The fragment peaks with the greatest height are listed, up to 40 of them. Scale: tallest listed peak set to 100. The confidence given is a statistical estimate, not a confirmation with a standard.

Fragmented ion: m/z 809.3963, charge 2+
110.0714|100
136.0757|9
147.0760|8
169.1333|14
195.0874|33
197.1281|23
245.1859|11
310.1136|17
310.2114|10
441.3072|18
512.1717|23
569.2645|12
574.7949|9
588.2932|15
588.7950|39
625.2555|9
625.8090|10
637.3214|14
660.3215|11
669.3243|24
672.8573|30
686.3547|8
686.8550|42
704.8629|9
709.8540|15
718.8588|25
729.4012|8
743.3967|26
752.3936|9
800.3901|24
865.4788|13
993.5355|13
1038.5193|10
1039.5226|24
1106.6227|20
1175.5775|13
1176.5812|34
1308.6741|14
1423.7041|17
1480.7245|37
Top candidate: HGDSDLQLDRISVY
Posterior probability: 99%
Mods: none
Calculated mass: 1616.7794 Da
Error: -0.9 ppm
Explained intensity: 54%
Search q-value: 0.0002
Protein match: Tubulin beta chain (TUBB, P07437)
Residues: 37-50
Taxon: Homo sapiens
Precursor neutral mass: 1616.778 Da
Annotation:
110.0714|100 <imm H>
136.0757|9 <imm Y>
147.0760|8 <?>
169.1333|14 <?>
195.0874|33 <b2>
197.1281|23 <?>
245.1859|11 <?>
310.1136|17 <b3>
310.2114|10 <?>
441.3072|18 <?>
512.1717|23 <b5>
569.2645|12 <b10++>
574.7949|9 <?>
588.2932|15 <?>
588.7950|39 <?>
625.2555|9 <b6>
625.8090|10 <b11++>
637.3214|14 <?>
660.3215|11 <b12-H2O++>
669.3243|24 <b12++>
672.8573|30 <?>
686.3547|8 <?>
686.8550|42 <?>
704.8629|9 <?>
709.8540|15 <b13-H2O++>
718.8588|25 <b13++>
729.4012|8 <?>
743.3967|26 <?>
752.3936|9 <y6>
800.3901|24 <precursor-H2O++>
865.4788|13 <y7>
993.5355|13 <y8>
1038.5193|10 <?>
1039.5226|24 <?>
1106.6227|20 <y9>
1175.5775|13 <?>
1176.5812|34 <?>
1308.6741|14 <y11>
1423.7041|17 <y12>
1480.7245|37 <y13>

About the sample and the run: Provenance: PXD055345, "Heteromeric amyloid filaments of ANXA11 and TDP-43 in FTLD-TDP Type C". Biological source: Homo sapiens. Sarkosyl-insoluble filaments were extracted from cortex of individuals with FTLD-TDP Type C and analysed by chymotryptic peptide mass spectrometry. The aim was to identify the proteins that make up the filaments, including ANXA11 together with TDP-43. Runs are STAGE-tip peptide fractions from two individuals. Recorded for this sample: material: prefrontal cortex, sarkosyl-insoluble filament extract; clinical group: FTLD-TDP type C; extract: sarkosyl-insoluble, chymotrypsin digest; fraction: 2. Digested with chymotrypsin. MS instrument: Q Exactive Plus | fragmentation: HCD.